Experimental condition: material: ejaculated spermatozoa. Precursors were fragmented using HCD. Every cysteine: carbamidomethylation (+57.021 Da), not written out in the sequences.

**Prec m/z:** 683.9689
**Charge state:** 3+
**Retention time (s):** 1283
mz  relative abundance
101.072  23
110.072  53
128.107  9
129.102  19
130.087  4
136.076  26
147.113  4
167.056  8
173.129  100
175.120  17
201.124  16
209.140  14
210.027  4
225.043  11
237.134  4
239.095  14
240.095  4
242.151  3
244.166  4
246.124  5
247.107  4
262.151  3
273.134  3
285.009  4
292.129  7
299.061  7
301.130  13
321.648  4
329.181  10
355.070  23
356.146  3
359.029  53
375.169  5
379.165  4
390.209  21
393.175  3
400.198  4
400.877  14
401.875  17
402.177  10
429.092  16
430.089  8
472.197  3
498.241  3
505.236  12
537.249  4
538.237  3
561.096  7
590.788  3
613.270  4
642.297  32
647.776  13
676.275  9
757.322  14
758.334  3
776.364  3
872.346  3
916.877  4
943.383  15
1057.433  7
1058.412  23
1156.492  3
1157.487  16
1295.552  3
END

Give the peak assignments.
y1 175.12
y2 262.15
y3 390.21
y4 505.24
y5 642.30
y5++ 321.65
y6 757.32
y6++ 379.17
y7 872.35
y8 943.38
y8++ 472.20
y9 1058.41
y10 1157.49
y11++ 647.78
b2 201.12
b3 329.18
y15-NH3++ 916.88
a2 173.13
HV-CO internal 209.14
HV internal 237.13
IQ internal 242.15
YH-CO internal 273.13
QY internal 292.13
YH internal 301.13
QYT-H2O internal 375.17
QYT internal 393.18
YHV internal 400.20
TYH internal 402.18
immonium Q 101.07
immonium H 110.07
immonium Y 136.08

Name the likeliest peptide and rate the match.
SIQYTYHVDAN[Deamidated]DHDQSR (99%)

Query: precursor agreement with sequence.
Using the theoretical m/z of 683.9681, one obtains an error of +1.2 ppm.